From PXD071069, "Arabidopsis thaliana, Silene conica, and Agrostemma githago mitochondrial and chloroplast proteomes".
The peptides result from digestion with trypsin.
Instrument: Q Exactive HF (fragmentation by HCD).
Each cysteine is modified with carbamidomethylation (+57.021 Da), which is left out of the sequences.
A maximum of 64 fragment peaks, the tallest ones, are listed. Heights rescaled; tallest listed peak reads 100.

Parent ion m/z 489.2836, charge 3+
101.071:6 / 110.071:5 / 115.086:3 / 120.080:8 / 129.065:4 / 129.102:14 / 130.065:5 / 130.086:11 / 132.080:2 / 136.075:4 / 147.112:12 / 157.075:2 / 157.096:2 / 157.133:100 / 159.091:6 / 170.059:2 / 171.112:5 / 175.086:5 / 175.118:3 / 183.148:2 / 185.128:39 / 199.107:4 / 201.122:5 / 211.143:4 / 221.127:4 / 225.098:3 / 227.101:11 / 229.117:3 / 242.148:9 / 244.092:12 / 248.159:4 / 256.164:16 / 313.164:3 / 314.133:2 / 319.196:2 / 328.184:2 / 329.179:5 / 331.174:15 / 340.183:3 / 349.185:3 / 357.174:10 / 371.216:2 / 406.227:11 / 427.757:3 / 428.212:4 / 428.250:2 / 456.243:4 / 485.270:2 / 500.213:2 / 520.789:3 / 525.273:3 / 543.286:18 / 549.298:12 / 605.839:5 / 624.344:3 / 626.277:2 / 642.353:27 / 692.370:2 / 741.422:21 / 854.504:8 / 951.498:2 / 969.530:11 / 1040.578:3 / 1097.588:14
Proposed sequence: ALALGADLVVHSATK
Probability: 99%
Molecular formula: C65H112N18O20 | Calculated mass: 1464.8300 Da | Intensity explained: 77% | Backbone bonds with an ion: 13 of 14 | Observed mass: 1464.829 Da | Residues the ladder does not order: A1-L2
Peaks accounted for: 101.071 [internal-GA-CO] | 110.071 [imm(H)] | 129.065 [internal-GA] | 129.102 [y1-H2O] | 130.086 [y1-NH3] | 147.112 [y1] | 157.133 [a2] | 171.112 [internal-LG] | 185.128 [b2] | 201.122 [internal-DL-CO] | 225.098 [internal-HS] | 229.117 [internal-DL] | 242.148 [internal-ALG] | 244.092 [internal-GAD] | 248.159 [y2] | 256.164 [b3] | 313.164 [y6-NH3^2+] | 319.196 [y3] | 328.184 [internal-DLV] | 357.174 [internal-LGAD] | 371.216 [y7^2+] | 406.227 [y4] | 427.757 [y8^2+] | 485.270 [y9^2+] | 520.789 [y10^2+] | 525.273 [y5-H2O] | 543.286 [y5] | 549.298 [y11^2+] | 605.839 [y12^2+] | 624.344 [y6-H2O] | 642.353 [y6] | 741.422 [y7] | 854.504 [y8] | 969.530 [y9] | 1097.588 [y11]